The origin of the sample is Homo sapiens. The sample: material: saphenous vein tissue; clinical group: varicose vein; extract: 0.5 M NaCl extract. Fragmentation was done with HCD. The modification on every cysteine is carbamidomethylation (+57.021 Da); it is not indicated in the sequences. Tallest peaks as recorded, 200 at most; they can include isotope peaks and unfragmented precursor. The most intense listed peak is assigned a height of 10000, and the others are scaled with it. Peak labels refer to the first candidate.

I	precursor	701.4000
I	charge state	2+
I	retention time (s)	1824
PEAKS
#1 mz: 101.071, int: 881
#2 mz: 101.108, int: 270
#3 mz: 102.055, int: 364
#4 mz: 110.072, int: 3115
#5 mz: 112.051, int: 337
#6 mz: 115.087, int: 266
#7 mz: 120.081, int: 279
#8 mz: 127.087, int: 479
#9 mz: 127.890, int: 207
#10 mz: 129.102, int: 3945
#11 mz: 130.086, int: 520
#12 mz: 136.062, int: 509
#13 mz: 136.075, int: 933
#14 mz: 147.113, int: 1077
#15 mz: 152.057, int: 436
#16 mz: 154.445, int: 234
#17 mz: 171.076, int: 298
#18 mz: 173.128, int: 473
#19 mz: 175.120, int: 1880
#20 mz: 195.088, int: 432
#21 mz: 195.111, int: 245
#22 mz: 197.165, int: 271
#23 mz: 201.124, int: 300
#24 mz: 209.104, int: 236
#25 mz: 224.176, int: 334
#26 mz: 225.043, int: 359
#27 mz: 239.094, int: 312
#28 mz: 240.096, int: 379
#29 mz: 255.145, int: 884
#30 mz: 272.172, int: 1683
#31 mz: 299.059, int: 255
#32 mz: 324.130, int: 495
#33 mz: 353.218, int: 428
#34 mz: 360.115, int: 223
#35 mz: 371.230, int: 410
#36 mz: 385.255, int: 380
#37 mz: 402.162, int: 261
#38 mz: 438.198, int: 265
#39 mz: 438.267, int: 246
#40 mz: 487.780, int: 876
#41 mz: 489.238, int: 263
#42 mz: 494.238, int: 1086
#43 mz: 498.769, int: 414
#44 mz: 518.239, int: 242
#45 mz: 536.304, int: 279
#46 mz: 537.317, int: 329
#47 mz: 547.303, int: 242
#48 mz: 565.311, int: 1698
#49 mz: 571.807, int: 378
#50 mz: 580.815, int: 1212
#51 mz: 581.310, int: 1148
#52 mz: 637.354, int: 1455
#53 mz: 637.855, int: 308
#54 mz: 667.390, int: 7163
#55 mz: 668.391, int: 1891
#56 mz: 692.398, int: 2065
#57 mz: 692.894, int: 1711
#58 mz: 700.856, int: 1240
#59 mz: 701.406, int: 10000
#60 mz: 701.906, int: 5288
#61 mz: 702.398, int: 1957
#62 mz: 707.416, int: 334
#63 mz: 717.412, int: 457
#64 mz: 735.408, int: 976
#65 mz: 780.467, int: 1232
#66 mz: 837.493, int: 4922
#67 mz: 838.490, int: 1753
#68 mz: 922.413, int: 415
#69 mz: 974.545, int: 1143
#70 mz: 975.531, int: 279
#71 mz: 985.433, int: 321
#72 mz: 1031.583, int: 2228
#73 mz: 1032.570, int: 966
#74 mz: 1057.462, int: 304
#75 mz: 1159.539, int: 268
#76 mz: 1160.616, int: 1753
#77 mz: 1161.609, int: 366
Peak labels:
101.108: a1
102.055: immonium E
110.072: immonium H
175.120: y1
195.088: int(GH)
224.176: b2-H2O
255.145: y2-NH3
272.172: y2
324.130: int(EGH)
353.218: b3-H2O
371.230: b3
385.255: y3
487.780: y9^2+
537.317: a5
547.303: b5-H2O
565.311: b5
571.807: y11-H2O^2+
580.815: y11^2+
637.354: y12^2+
637.855: y12^2+ iso1
667.390: y6
668.391: y6 iso1
692.398: parent-H2O^2+
692.894: parent-H2O^2+ iso1
701.406: parent^2+
701.906: parent^2+ iso1
707.416: a7
717.412: b7-H2O
735.408: b7
780.467: y7
837.493: y8
838.490: y8 iso1
974.545: y9
1031.583: y10
1160.616: y11
Top hit: KLEGHGLPANLPR (confident, 99%)
PTMs: none | Molecular formula: C62H104N20O17 | Mass error: -2.4 ppm | Share of listed intensity explained: 72% | Observed mass: 1400.785 Da | Residues the ladder does not order: P8-N10